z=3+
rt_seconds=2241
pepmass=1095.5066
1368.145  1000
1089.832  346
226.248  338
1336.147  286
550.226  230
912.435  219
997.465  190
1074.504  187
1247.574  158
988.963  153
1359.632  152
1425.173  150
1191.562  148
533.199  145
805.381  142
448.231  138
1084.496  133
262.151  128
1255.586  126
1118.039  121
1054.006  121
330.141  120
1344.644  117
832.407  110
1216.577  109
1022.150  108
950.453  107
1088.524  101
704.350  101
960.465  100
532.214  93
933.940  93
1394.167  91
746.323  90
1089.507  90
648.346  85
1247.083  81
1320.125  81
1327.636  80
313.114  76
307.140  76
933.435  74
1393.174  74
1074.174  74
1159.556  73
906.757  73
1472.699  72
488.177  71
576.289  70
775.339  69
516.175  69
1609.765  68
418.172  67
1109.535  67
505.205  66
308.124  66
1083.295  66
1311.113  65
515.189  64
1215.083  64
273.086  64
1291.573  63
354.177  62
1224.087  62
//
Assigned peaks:
  262.151 y2
  448.231 y3
  576.289 y4
  704.350 y5
  832.407 y6
  960.465 y7
  1088.524 y8
  1216.577 y9
  1344.644 y10
  1472.699 y11
  1609.765 y12
  805.381 y12^2+
  933.435 y14^2+
  997.465 y15^2+
  1054.006 y16^2+
  1118.039 y17^2+
  1191.562 y18^2+
  1255.586 y19^2+
  1368.145 y21^2+
  1425.173 y22^2+
  1022.150 y24^3+
  308.124 b3
  550.226 b5
  775.339 b7
  1291.573 b11
  988.963 y15-NH3^2+
  1109.535 y17-NH3^2+
  1159.556 y18-CH4SO^2+
  1247.083 y19-NH3^2+
  1311.113 y20-NH3^2+
  1336.147 y21-CH4SO^2+
  1359.632 y21-NH3^2+
  1393.174 y22-CH4SO^2+
  418.172 b4-H2O
  532.214 b5-H2O
  533.199 b5-NH3
  1074.174 precursor-CH4SO^3+
  1089.507 precursor-H2O^3+
  1089.832 precursor-NH3^3+
  330.141 internal-SQN
  354.177 internal-PQQ
  933.940 y14^2+ isotope
  1074.504 precursor-CH4SO^3+ isotope
  1247.574 y19-NH3^2+ isotope
Hits:
#1 GYSQNPQQM(ox)QLQQQHQQQQQQQQWSR (confidence 99%)
PTMs: oxidation on M9 | Formula: C135H206N48O47S | Calculated mass: 3283.4926 Da | Precursor error: +1.6 ppm | Matched intensity: 76% | Residues the ladder does not order: G1-Y2, P6-Q7, S25-R26

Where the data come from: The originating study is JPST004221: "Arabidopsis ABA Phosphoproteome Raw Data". Organism: Arabidopsis thaliana. The enzyme used for digestion was trypsin. Measured on Q Exactive (HCD).